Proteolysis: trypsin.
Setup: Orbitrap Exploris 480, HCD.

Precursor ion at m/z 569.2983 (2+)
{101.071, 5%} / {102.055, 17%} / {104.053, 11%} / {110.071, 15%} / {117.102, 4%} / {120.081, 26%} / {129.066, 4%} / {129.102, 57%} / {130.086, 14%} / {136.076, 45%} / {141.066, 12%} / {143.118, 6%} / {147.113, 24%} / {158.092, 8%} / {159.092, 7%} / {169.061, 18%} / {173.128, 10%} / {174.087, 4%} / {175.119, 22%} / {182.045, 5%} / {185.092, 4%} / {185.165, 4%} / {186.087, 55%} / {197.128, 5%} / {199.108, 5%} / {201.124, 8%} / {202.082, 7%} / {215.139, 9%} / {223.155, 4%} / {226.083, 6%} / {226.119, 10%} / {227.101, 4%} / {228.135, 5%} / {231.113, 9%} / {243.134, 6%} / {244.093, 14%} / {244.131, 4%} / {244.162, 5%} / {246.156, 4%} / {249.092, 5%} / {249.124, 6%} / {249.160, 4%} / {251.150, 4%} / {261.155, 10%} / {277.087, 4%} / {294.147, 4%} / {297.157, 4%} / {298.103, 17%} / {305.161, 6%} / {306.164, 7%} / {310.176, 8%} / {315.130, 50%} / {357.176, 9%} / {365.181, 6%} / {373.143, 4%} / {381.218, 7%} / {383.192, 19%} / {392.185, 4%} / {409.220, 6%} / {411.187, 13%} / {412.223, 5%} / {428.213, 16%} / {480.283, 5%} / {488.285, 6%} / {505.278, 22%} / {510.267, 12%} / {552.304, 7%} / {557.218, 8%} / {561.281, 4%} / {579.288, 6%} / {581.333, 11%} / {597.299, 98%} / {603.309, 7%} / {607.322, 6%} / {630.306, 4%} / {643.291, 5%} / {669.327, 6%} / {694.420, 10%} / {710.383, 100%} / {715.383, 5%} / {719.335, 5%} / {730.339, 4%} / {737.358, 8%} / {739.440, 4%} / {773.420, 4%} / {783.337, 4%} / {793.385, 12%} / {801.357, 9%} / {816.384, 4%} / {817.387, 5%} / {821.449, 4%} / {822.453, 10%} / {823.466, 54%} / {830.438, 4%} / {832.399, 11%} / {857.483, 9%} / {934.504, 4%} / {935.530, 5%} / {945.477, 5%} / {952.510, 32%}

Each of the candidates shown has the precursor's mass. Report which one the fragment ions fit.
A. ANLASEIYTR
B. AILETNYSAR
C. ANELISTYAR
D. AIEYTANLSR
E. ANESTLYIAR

Candidate C. Counting the matched b and y ions gives 4 for A, 2 for B, 11 for C, 1 for D and 6 for E.

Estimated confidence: 0.99
Assignments:
y1 175.119
y2 246.156
y3 409.220
y4 510.267
y5 597.299
y6 710.383
y7 823.466
y8 952.510
b2 186.087
b3 315.130
b4 428.213
y5-H2O 579.288
y8-H2O 934.504
b2-NH3 169.061
b3-NH3 298.103
b4-NH3 411.187
a2 158.092
int. IS-CO 173.128
int. IS 201.124
int. EL-CO 215.139
int. NE-H2O 226.083
int. EL 243.134
int. NE 244.093
int. NEL 357.176
E immonium 102.055
Y immonium 136.076
Probable second peptide in the scan: HILNEEGLGTSYM(ox)AR (3+), giving b2 251.150, b5 607.322, y5 643.291, b7 793.385, y7 801.357